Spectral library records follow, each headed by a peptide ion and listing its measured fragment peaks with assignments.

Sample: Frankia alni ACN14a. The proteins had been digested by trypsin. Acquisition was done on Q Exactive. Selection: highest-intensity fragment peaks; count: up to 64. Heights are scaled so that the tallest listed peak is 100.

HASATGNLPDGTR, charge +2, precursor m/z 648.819
(209.104 100) (b2)
(110.072 67) (H immonium)
(1088.535 56) (y11)
(181.109 34) (a2)
(333.189 34) (y3)
(1159.575 24) (y12)
(639.813 19) (precursor-H2O^2)
(545.266 14) (y5)
(930.471 13) (y9)
(175.120 12) (y1)
(829.417 11) (y8)
(1001.506 11) (y10)
(248.114 9)
(630.288 9)
(1070.528 8) (y11-H2O)
(138.066 4)
(296.136 4) (b3)
(593.811 4)
(129.103 4)
(752.367 4) (b8)
(651.821 3)
(631.303 3)
(112.088 3) (R-NH3 immonium)
(715.376 3)
(276.165 3) (y2)
(450.213 3) (b5-H2O)
(159.077 3) (AS internal)
(528.239 2) (y5-NH3)
(296.791 2)
(349.162 2) (b4-H2O)
Confidence: 0.99

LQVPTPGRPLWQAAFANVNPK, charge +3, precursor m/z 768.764
(242.150 100) (b2)
(982.532 66) (y18^2)
(880.527 52)
(883.477 30) (y16^2)
(244.166 23) (y2)
(346.180 23)
(1008.584 21)
(442.277 20)
(1079.622 20)
(572.340 16)
(225.123 16) (b2-NH3)
(1032.065 14) (y19^2)
(341.219 13) (b3)
(1192.705 12)
(358.210 10) (y3)
(813.487 10)
(490.281 10)
(175.119 10)
(171.113 10) (PT-CO internal)
(845.464 10)
(484.325 9)
(974.021 9) (y18-H2O^2 isotope)
(1720.897 9)
(861.457 8)
(742.449 8)
(261.127 8)
(991.561 8)
(671.411 7)
(530.302 7)
(646.368 7)
(199.108 7) (PT internal)
(934.508 7) (y17^2 isotope)
(860.463 7) (y8)
(973.527 6) (y18-H2O^2)
(912.542 6)
(911.508 6)
(459.268 6)
(211.144 6) (PL internal)
(332.163 5)
(199.144 5)
(934.002 5) (y17^2)
(226.155 5) (y2-H2O)
(931.501 5) (y9)
(761.394 5)
(789.427 5) (y7)
(233.132 5)
(515.322 5)
(489.242 5)
(860.951 5)
(341.181 5) (y3-NH3)
(774.428 4)
(431.227 4)
(754.391 4)
(1606.844 4)
(939.498 4)
(1018.566 4)
(836.975 4)
(843.453 4)
(208.097 4)
(642.363 4) (y6)
(557.302 4)
(248.160 4)
(1175.640 4)
(882.450 4)
Confidence: 0.90

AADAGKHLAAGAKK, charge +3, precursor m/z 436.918
(129.103 100) (y1-H2O)
(115.087 73) (a2)
(427.754 59)
(175.119 53)
(143.082 46) (b2)
(583.837 44) (y12^2)
(406.249 41)
(427.260 34)
(147.113 30) (y1)
(358.215 30)
(526.323 29) (y11^2)
(545.342 23) (y6)
(619.354 22) (y13^2)
(130.087 20) (y1-NH3)
(655.388 18)
(795.483 17) (y8)
(258.109 16) (b3)
(186.124 16) (GK internal)
(474.303 14) (y5)
(697.415 13)
(490.802 13) (y10^2)
(398.242 12) (y8^2)
(658.427 11) (y7)
(532.767 11)
(157.109 11)
(633.313 10) (b7-H2O)
(568.303 10)
(415.255 9)
(231.124 9)
(575.331 9) (y12-NH3^2)
(187.072 9) (AD internal)
(403.266 8) (y4)
(431.563 7)
(892.465 7)
(275.209 7) (y2)
(419.246 7)
(413.238 6) (y13^3)
(574.831 6) (y12-H2O^2)
(491.236 6)
(159.077 6) (AD-CO internal)
(693.370 6)
(112.087 5)
(397.737 5)
(418.744 5)
(519.788 5)
(649.378 5)
(394.223 5)
(468.736 5)
(200.139 5) (AK internal)
(431.236 5) (precursor-NH3^3)
(546.338 5)
(397.244 5)
(368.711 4)
(559.310 4)
(425.560 4)
(777.452 4)
(98.985 4)
(389.560 4) (y12^3)
(764.415 4) (b8)
(578.341 4)
(541.308 4)
(110.072 4) (H immonium)
(462.287 4) (y9^2)
(616.381 4)
Confidence: 0.99

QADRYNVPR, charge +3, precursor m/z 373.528
(367.525 100) (precursor-H2O^3)
(272.172 75) (y2)
(175.119 75) (y1)
(136.076 63) (Y immonium)
(357.068 45)
(86.097 40)
(517.310 36)
(454.204 35) (b4-NH3)
(287.007 33)
(303.178 27)
(731.312 25) (b6-NH3)
(363.716 25)
(495.759 24) (y8^2)
(355.070 24)
(182.129 23)
(460.241 22) (y7^2)
(183.113 20)
(155.081 19)
(84.045 19) (Q-NH3 immonium)
(355.213 16)
(255.145 16) (y2-NH3)
(402.727 16) (y6^2)
(551.277 15)
(285.010 15)
(227.121 14)
(200.140 14)
(371.239 13) (y3)
(101.071 12) (a1)
(416.261 11)
(226.118 11)
(91.058 10)
(129.102 10)
(112.087 10) (R-NH3 immonium)
(485.282 10) (y4)
(187.144 10)
(276.173 10)
(286.152 9)
(617.267 9) (b5-NH3)
(210.124 9)
(329.194 9)
(158.093 9) (y1-NH3)
(663.337 8)
(574.263 8)
(154.097 8)
(431.235 8)
(83.061 8)
(548.316 7)
(88.040 7) (D immonium)
(311.183 7)
(115.087 7)
(365.669 7) (b6-H2O^2)
(648.349 7) (y5)
(219.153 7)
(401.203 6)
(87.056 6) (N immonium)
(451.725 6) (y7-NH3^2)
(394.215 6) (y6-NH3^2)
(381.225 6)
(218.150 6)
(207.113 5)
(253.094 5)
(382.137 5)
(183.076 5) (b2-NH3)
(245.131 5)
Confidence: 0.99

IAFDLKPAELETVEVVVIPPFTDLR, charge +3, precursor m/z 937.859
(845.452 100) (y7)
(1057.605 29) (y9)
(958.536 27) (y8)
(655.853 24) (b12-H2O^2)
(288.203 20) (y2)
(1156.674 18) (y10)
(778.914 17) (b14^2)
(705.387 15) (b13-H2O^2)
(664.859 11) (b12^2)
(1227.663 9) (b11)
(828.435 8)
(423.230 7) (y7^2)
(560.309 7) (b5)
(447.224 7) (b4)
(985.535 7) (b9)
(229.118 7) (DL internal)
(1310.701 6) (b12-H2O)
(1328.712 6) (b12)
(688.403 6) (b6)
(1098.619 6) (b10)
(748.400 5) (y6)
(614.335 5) (b11^2)
(722.372 5)
(1255.744 5) (y11)
(770.411 5) (b14-H2O^2 isotope)
(1556.823 5) (b14)
(330.166 5) (ETV internal)
(201.123 4) (TV internal)
(1384.788 4) (y12)
(869.425 4)
(558.257 4) (PPFTD internal)
(769.910 4) (b14-H2O^2)
(540.261 4)
(997.523 4)
(827.442 4) (y7-H2O)
(714.393 4) (b13^2)
(328.188 3) (VEV internal)
(1126.582 3)
(326.171 3)
(769.411 3)
(1200.661 3)
(828.948 3)
(915.523 3)
(787.471 3)
(1427.775 3) (b13)
(785.422 3)
(623.303 2)
(801.421 2)
(199.144 2) (VV internal)
(532.314 2) (a5)
(668.361 2)
(298.140 2) (PAE internal)
(968.497 2)
(751.401 2)
(575.318 2)
(1043.545 2)
(585.379 2)
(740.381 2)
(411.225 2) (PAEL internal)
(1197.632 2)
(691.392 2)
(1225.632 2)
(334.139 2) (AFD internal)
(648.844 2)
Confidence: 0.99